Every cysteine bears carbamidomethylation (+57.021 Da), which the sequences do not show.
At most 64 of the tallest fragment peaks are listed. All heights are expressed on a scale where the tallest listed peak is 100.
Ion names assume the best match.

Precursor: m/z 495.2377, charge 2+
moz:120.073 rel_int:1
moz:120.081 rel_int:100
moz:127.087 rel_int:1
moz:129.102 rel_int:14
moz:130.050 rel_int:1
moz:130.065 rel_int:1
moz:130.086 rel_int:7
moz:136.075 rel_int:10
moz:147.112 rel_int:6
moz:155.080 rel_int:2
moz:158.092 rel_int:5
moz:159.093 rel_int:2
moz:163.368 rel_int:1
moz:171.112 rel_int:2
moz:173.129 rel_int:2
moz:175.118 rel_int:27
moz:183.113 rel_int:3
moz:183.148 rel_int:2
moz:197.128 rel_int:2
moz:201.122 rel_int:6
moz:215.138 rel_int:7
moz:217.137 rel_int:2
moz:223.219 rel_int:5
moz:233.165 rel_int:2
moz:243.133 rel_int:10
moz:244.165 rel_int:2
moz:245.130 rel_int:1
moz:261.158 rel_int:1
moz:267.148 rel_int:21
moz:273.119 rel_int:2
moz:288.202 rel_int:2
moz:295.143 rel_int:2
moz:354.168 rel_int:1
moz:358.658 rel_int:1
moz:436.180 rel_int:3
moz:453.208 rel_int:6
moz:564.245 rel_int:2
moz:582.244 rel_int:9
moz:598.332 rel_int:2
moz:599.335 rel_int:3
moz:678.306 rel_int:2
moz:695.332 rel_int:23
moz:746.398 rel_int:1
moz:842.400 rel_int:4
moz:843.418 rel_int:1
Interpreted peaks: 120.081 (F immonium), 175.118 (y1), 695.332 (y5), 267.148 (a2), 136.075 (Y immonium), 243.133 (internal-LE), 582.244 (y4), 215.138 (internal-LE-CO), 453.208 (y3), 158.092 (y1-NH3), 842.400 (y6), 436.180 (y3-NH3), 678.306 (y5-NH3), 295.143 (b2), 233.165 (internal-FL-CO), 273.119 (y2-NH3), 261.158 (internal-FL)
Peptide call: FFLEYDR [99%]
Theoretical neutral mass: 988.4654 Da
Intensity explained: 76%
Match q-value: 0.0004
Protein: Activating molecule in BECN1-regulated autophagy protein 1 (Ambra1, A2AH22)
Position in protein: 507-513
Species: Mus musculus

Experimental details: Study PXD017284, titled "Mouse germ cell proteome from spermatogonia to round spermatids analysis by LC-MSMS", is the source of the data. Species: Mus musculus. Cleaved with trypsin. Instrument used: Q Exactive HF. Fragmentation used: HCD.